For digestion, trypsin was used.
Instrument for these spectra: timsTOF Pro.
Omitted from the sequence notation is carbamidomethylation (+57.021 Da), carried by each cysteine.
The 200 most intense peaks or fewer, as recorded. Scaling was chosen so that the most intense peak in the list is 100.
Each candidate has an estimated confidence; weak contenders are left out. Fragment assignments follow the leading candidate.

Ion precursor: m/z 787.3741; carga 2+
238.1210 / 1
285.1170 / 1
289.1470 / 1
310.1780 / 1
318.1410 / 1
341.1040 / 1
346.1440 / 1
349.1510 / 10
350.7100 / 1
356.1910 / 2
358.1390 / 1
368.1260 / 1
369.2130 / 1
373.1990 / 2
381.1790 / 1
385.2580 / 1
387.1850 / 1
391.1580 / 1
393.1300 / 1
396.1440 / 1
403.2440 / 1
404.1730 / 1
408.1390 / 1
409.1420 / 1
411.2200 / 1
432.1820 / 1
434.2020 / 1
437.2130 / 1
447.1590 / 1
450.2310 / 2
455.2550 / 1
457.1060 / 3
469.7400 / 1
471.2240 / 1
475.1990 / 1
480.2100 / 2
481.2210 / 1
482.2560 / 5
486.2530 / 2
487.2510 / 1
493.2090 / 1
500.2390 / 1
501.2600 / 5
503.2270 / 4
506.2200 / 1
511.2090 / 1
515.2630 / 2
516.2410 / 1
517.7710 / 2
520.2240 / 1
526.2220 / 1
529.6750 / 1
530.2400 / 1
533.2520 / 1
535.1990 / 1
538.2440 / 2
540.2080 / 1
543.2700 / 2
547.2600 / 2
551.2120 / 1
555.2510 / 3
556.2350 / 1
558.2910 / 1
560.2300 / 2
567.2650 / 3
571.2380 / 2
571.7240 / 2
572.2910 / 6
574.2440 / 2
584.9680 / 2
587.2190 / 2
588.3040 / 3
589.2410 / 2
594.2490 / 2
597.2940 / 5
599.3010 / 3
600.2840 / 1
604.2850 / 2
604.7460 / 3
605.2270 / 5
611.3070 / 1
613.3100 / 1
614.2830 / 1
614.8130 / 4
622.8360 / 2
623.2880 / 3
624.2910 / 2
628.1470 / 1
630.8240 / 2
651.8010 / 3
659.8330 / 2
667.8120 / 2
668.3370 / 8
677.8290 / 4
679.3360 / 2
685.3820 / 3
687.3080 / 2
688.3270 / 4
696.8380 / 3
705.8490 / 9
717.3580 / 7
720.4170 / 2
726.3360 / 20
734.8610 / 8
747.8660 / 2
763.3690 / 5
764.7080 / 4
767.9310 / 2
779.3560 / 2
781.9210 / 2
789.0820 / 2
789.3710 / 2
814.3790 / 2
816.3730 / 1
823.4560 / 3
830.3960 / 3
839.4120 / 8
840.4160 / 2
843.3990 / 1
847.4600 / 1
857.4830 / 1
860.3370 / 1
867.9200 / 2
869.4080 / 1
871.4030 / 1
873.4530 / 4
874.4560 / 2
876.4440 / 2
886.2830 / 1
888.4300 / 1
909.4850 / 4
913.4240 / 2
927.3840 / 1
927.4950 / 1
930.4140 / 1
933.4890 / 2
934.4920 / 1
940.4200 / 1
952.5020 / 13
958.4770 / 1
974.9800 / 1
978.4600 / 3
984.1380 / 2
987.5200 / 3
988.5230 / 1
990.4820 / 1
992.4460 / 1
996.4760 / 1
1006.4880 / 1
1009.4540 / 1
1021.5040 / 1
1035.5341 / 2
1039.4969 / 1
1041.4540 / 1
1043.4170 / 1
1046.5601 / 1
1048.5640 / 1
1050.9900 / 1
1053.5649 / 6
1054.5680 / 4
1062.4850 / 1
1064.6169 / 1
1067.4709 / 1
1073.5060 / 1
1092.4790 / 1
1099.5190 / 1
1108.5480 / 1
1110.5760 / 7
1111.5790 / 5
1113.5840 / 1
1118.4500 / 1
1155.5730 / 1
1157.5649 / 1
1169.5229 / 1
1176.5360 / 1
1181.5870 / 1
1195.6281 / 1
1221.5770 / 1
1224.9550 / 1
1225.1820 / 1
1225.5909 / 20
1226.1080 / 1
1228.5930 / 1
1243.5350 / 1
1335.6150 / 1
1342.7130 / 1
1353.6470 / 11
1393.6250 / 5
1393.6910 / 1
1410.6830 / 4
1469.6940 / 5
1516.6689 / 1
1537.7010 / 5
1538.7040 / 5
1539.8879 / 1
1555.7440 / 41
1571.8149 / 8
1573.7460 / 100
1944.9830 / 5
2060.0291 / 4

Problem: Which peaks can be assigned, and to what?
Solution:
y2: 310.18
y3: 411.22
y4: 482.26
y5: 597.29
y6: 726.34
y7: 839.41
y8: 952.50
y9: 1053.56
y10: 1110.58
y11: 1225.59
y11^2+: 613.31
y12: 1353.65
y13: 1410.68
y13^2+: 705.85
b3: 349.15
b10: 1092.48
y9-H2O: 1035.53
y11-H2O^2+: 604.29
y12-H2O^2+: 668.34
y13-NH3: 1393.63
y13-H2O^2+: 696.84
b4-NH3: 447.16
b6-NH3: 605.23
b8-H2O: 830.40
parent: 1573.75
internal GQN[Deamidated]G: 358.14
y7 M+1: 840.42
y9 M+1: 1054.57
y10 M+1: 1111.58

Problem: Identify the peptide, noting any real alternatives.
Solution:
1. YGQN[Deamidated]GTLLEDATYK (0.99)

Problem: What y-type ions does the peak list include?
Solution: y2, y3, y4, y5, y6, y7, y8, y9, y10, y11, y12 and y13.

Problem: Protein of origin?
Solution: Antitoxin component YwqK of the YwqJK toxin-antitoxin module (SAMN05444388_105132, A0A1M5NUL5), residues 163 to 176.

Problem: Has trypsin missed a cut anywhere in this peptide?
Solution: No site was missed.

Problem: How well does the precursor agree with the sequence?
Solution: The theoretical m/z is 787.3727, which gives an error of +1.8 ppm.